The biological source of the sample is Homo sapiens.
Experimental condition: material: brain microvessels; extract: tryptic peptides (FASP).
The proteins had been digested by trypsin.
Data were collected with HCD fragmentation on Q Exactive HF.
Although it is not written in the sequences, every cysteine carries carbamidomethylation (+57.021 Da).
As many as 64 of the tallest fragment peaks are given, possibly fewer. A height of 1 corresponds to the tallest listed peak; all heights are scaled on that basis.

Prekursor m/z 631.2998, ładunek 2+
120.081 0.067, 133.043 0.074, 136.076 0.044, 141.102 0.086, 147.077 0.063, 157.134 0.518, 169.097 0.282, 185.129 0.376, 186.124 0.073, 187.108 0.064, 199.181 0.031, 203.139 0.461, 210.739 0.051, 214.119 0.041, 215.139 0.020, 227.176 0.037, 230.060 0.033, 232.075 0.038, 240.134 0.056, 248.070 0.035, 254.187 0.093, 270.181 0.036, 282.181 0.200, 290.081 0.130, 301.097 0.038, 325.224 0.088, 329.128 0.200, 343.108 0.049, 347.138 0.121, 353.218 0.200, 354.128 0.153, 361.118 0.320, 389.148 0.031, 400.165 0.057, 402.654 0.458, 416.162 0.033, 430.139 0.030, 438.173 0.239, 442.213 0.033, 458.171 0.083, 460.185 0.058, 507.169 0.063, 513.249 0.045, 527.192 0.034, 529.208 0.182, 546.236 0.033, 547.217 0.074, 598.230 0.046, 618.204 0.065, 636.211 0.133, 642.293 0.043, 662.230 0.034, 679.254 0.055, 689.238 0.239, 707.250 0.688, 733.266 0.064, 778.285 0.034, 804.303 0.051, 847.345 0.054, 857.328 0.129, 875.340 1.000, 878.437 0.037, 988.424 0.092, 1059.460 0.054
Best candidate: CSVCEAPAIAIA
Conf.: very high
Calculated monoisotopic mass: 1260.5842 Da
Precursor mass error: +0.6 ppm
Bond coverage: 9 of 11
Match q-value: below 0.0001
Source protein: Collagen alpha-2(IV) chain (COL4A2, P08572)
Observed mass: 1260.585 Da
Peptide ends: one end was not made by the enzyme
Stretches of unproven order: C1-S2, I11-A12
Fragment annotation: 203.139: y2 | 248.070: b2 | 347.138: b3 | 507.169: b4 | 636.211: b5 | 707.250: b6 | 804.303: b7 | 875.340: b8 | 988.424: b9 | 1059.460: b10 | 185.129: y2-H2O | 230.060: b2-H2O | 329.128: b3-H2O | 618.204: b5-H2O | 689.238: b6-H2O | 857.328: b8-H2O | 133.043: a1 | 679.254: a6 | 847.345: a8 | 141.102: int AP-CO | 169.097: int AP | 187.108: int SV | 240.134: int APA | 282.181: int PAI | 290.081: int CE | 343.108: int CEA-H2O | 353.218: int APAI | 361.118: int CEA | 389.148: int VCE | 458.171: int CEAP | 460.185: int VCEA